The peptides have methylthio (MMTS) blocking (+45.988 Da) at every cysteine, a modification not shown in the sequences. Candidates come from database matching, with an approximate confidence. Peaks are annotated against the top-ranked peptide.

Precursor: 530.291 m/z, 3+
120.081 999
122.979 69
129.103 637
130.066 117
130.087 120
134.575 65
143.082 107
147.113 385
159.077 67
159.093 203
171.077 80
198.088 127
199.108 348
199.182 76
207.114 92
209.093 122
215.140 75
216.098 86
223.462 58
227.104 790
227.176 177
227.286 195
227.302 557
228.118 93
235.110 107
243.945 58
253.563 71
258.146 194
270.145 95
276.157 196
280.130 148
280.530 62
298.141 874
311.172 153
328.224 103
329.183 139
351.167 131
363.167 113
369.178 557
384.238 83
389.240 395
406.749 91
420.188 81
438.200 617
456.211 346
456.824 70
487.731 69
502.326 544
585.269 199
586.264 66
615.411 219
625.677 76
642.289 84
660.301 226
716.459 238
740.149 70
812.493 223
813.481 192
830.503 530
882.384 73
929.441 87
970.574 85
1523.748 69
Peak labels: 147.113 = y1 +K; 276.157 = y2 +E; 389.240 = y3 +L; 502.326 = y4 +L; 615.411 = y5 +I; 716.459 = y6 +T; 830.503 = y7 +N; 227.104 = b2 +[+26.0157]-EA; 298.141 = b3 +A; 369.178 = b4 +A; 456.211 = b5 +S; 660.301 = b7 +FG; 129.103 = y1-H2O; 130.087 = y1-NH3; 258.146 = y2-H2O; 812.493 = y7-H2O; 813.481 = y7-NH3; 406.749 = y7-H2O++; 209.093 = b2-H2O; 280.130 = b3-H2O; 351.167 = b4-H2O; 438.200 = b5-H2O; 585.269 = b6-H2O; 642.289 = b7-H2O; 199.108 = a2; 270.145 = a3; 143.082 = internal AA; 159.077 = internal AS; 198.088 = internal NT-H2O; 199.182 = internal IL-CO; 207.114 = internal SF-CO; 215.140 = internal TI; 216.098 = internal NT; 227.176 = internal IL; 235.110 = internal SF; 311.172 = internal NTI-H2O; 328.224 = internal TIL; 329.183 = internal NTI; 363.167 = internal ASFG; 120.081 = imm(F)
Suggested sequence: [+26.0157]-EAAASFGVNTILLEK
Confidence: 90%
Next best: none
Calculated mass: 1587.8508 Da
Explained intensity: 82%
Bonds covered: 12 of 14
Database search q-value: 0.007
Observed mass: 1587.851 Da

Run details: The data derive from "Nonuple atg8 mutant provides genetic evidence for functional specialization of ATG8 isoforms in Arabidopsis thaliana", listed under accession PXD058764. The analysed material came from Arabidopsis thaliana. Recorded for this sample: strain: Col-0; material: seedlings, 7-day-old; extract: streptavidin pull-down of biotinylated proteins, on-bead trypsin digest. For digestion, trypsin was used. The measurements used Orbitrap Exploris 480 as the mass spectrometer and HCD for fragmentation.